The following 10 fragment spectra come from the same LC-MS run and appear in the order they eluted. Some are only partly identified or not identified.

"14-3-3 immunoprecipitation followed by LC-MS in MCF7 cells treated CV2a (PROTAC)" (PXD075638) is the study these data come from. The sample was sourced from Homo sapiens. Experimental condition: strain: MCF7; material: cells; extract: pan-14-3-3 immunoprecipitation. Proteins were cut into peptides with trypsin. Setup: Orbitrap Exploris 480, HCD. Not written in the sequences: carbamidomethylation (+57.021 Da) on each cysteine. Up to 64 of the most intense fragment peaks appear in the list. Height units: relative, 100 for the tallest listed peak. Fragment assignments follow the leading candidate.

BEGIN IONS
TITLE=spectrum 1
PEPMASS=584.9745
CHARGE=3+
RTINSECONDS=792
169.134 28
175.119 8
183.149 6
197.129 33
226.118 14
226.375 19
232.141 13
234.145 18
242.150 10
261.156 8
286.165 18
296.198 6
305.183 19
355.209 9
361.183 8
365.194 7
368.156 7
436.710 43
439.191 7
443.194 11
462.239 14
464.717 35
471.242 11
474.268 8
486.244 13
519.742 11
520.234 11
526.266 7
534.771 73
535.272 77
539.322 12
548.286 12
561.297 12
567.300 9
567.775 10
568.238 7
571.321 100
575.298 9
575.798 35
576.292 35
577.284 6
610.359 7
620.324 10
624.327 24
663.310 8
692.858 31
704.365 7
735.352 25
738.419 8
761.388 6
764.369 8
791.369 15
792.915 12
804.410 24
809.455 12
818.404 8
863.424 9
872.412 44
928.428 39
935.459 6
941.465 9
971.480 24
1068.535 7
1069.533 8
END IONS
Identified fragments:
175.119 → y1
561.297 → y18+++
567.300 → y12++
624.327 → y14++
692.858 → y15++
764.369 → b9
792.915 → y17++
Candidate: APSIHGGSGGR[Methyl]GVSVSSAR
Certainty: 40%
Close rivals: anything else, probability 60%
Precursor neutral mass: 1751.902 Da

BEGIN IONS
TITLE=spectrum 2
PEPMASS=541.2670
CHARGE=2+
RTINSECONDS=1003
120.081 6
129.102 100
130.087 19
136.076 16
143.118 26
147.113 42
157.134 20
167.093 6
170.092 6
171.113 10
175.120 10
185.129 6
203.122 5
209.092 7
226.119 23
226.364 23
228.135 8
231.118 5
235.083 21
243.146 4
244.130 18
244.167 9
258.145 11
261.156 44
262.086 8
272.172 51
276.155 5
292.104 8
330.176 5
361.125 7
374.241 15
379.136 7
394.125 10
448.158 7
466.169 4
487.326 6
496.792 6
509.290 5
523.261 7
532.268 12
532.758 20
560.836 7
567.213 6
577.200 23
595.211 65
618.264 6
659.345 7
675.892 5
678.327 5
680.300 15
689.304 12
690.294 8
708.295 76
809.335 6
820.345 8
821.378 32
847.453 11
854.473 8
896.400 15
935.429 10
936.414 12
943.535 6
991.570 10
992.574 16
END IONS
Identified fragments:
129.102 → y1-H2O
130.087 → y1-NH3
147.113 → y1
228.135 → internal LN
235.083 → b2
243.146 → y2-H2O
244.130 → y2-NH3
261.156 → y2
292.104 → b3
361.125 → b4-H2O
374.241 → y3
379.136 → b4
448.158 → b5-H2O
466.169 → b5
487.326 → y4
532.268 → parent-H2O++
532.758 → parent-NH3++
567.213 → a6
577.200 → b6-H2O
595.211 → b6
680.300 → a7
708.295 → b7
821.378 → b8
847.453 → y8
935.429 → b9
Candidate: HN[Ammonia-loss]GSSEILNK
Certainty: 75%
Close rivals: anything else, probability 25%
Precursor neutral mass: 1080.519 Da

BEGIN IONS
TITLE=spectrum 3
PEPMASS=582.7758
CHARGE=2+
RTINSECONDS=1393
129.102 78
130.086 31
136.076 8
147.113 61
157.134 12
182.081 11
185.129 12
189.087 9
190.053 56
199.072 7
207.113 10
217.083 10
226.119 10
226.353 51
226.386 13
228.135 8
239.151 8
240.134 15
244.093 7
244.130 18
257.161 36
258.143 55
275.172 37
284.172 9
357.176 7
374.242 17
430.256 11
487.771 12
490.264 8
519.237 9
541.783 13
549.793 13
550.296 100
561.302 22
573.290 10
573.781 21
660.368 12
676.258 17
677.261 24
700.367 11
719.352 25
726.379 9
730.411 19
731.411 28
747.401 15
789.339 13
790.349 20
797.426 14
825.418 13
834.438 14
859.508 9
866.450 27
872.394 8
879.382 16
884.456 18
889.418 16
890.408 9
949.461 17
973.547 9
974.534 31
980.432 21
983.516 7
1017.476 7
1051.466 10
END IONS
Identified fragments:
157.134 → a2
185.129 → b2
519.237 → y4
719.352 → y6
879.382 → y7
980.432 → y8
1051.466 → y9
Candidate: IATCSLCSPR
Certainty: 80%
Close rivals: anything else, probability 20%
Precursor neutral mass: 1163.537 Da

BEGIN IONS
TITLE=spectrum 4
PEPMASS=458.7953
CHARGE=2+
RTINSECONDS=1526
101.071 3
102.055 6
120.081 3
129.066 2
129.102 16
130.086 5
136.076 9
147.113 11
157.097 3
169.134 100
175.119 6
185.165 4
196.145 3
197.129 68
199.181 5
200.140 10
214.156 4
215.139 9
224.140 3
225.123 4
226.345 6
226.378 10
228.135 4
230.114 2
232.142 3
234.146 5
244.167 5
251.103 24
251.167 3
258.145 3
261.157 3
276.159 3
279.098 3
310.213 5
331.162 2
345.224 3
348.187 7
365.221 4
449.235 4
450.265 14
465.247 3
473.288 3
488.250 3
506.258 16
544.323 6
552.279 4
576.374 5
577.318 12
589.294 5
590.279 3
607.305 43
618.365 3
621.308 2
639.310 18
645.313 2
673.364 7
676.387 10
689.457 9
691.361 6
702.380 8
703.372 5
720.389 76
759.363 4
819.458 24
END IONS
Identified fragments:
129.102 → a1
130.086 → y1-NH3
147.113 → y1
157.097 → b1
200.140 → a2
228.135 → b2
234.146 → y2
576.374 → y5
689.457 → y6
Candidate: [Carbamyl]-LALKTLSK
Certainty: 40%
Close rivals: anything else, probability 60%
Precursor neutral mass: 915.576 Da

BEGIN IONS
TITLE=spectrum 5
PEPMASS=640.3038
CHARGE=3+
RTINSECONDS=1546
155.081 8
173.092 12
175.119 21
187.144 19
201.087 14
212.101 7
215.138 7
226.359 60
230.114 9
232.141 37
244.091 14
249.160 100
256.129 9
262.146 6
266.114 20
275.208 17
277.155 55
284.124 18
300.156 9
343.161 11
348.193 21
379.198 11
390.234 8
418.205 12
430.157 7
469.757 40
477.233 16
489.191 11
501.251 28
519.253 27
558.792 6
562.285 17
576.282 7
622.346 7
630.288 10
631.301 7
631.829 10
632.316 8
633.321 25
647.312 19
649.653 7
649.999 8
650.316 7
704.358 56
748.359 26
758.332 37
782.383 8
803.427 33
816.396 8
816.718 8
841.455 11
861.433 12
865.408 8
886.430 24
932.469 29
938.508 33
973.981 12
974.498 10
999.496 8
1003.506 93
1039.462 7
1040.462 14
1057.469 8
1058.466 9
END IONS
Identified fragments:
155.081 → b2-H2O
173.092 → b2
175.119 → y1
232.141 → y2
244.091 → internal ADG
284.124 → b3-NH3
418.205 → y4
477.233 → internal DFTL
519.253 → y5
630.288 → y6-NH3
647.312 → y6
748.359 → y7
1039.462 → b9-H2O
1040.462 → b9-H2O isotope
1057.469 → b9
1058.466 → b9 isotope
Candidate: ATQQQHDFTLTQTADGR with an M+1 precursor
Certainty: 65%
Close rivals: ATQ[Deamidated]QQHDFTLTQTADGR, probability 15%; anything else, probability 20%
Deamidation and a 13C precursor both add about 1 Da.
Precursor neutral mass: 1917.890 Da (M+1 peak)

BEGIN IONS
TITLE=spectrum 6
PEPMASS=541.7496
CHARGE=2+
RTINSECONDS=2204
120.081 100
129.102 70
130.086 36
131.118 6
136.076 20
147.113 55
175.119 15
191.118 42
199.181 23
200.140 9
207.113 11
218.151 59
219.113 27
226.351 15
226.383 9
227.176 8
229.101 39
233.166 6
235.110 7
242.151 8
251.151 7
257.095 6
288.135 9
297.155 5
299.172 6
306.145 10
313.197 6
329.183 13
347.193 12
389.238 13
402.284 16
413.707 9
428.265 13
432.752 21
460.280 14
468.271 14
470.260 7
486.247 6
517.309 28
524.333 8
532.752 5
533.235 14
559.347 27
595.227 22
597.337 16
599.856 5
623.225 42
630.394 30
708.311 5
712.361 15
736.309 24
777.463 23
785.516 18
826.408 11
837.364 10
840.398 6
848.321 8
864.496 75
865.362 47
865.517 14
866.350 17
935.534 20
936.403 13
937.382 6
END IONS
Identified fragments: no ion series assigned
Candidate: none found
Precursor neutral mass: 1081.485 Da

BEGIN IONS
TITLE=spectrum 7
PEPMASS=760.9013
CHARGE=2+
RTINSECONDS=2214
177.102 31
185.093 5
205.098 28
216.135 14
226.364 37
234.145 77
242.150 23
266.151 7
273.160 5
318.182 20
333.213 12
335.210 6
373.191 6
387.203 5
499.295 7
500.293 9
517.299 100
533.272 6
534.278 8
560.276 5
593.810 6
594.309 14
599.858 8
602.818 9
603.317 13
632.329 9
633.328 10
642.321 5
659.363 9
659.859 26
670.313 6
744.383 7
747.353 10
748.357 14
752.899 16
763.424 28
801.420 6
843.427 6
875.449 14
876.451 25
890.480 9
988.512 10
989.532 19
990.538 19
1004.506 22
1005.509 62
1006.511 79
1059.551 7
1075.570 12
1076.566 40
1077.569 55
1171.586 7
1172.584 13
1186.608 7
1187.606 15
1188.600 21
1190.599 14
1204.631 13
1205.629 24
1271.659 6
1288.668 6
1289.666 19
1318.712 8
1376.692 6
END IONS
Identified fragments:
177.102 → a2
205.098 → b2
216.135 → y2-H2O
234.145 → y2
318.182 → b3
333.213 → y3
517.299 → y5
533.272 → b5
632.329 → y6
747.353 → y7
875.449 → y8
1004.506 → b9
1075.570 → y10
1186.608 → y11-NH3
1188.600 → b11
Candidate: GFIQSLKDDPSVSK
Certainty: 99%
Molecular formula: C67H109N17O23; Backbone bonds with an ion: 10 of 13; Precursor neutral mass: 1519.788 Da; Order not shown by the fragments: G1-F2, P10-S11, S13-K14

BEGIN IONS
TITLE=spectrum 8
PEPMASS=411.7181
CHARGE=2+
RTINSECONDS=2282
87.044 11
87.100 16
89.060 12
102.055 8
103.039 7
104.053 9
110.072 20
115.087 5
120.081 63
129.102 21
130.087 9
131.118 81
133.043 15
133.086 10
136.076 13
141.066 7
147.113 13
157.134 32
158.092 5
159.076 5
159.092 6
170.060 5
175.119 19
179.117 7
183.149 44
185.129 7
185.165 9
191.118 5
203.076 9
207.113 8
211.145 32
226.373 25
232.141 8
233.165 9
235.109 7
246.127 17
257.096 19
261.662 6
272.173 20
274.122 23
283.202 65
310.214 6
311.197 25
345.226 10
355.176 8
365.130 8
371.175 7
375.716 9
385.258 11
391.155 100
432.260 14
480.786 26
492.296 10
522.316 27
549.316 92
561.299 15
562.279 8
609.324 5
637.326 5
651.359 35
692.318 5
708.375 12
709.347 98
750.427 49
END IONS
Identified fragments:
120.081 → immonium F
133.043 → immonium C(cam)
158.092 → y1-NH3
175.119 → y1
232.141 → y2
246.127 → a2
274.122 → b2
345.226 → y3
355.176 → y6++
365.130 → internal CGF
492.296 → y4
549.316 → y5
692.318 → y6-NH3
709.347 → y6
Candidate: ICGFLGR
Certainty: 99%
Molecular formula: C36H59N11O9S; Backbone bonds with an ion: 6 of 6; Precursor neutral mass: 821.422 Da; Order not shown by the fragments: none

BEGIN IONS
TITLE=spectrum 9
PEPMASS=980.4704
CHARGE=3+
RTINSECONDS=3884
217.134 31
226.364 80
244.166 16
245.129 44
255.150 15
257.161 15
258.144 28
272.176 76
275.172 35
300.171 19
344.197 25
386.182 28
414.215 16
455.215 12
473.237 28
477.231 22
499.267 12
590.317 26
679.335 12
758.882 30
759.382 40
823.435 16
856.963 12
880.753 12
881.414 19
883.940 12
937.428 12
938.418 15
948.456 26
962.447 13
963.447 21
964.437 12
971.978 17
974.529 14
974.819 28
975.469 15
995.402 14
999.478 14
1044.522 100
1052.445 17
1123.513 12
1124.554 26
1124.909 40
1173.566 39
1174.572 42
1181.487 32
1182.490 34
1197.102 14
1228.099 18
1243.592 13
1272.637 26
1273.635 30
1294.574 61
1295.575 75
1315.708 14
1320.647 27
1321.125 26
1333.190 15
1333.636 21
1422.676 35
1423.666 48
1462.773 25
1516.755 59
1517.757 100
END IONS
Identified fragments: no ion series assigned
Candidate: unassigned
Precursor neutral mass: 2938.389 Da

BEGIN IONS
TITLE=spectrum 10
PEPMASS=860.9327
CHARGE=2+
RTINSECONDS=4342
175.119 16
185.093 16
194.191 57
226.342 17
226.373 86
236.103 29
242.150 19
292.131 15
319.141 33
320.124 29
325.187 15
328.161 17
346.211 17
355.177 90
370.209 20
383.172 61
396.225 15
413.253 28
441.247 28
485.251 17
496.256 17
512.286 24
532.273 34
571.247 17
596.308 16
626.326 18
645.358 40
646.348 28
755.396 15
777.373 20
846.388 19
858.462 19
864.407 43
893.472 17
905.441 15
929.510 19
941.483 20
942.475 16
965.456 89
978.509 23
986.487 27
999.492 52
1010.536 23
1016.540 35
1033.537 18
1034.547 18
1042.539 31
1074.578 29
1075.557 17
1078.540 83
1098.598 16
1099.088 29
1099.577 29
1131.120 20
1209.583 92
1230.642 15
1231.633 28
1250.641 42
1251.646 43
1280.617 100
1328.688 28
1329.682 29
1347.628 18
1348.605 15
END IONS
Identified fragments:
242.150 → internal GLA
292.131 → y2
328.161 → b5
413.253 → a6
441.247 → b6
512.286 → b7
777.373 → y6
846.388 → y7-H2O
864.407 → y7
965.456 → y8
1078.540 → y9
1209.583 → y10
1231.633 → b13
1280.617 → y11
1328.688 → b14
1329.682 → b14 isotope
Candidate: AAAGGLAMLTSMRPTLC
Certainty: 99%
Molecular formula: C71H125N21O22S3; Backbone bonds with an ion: 10 of 16; Precursor neutral mass: 1719.851 Da; Order not shown by the fragments: A1-G5, M12-R13, L16-C17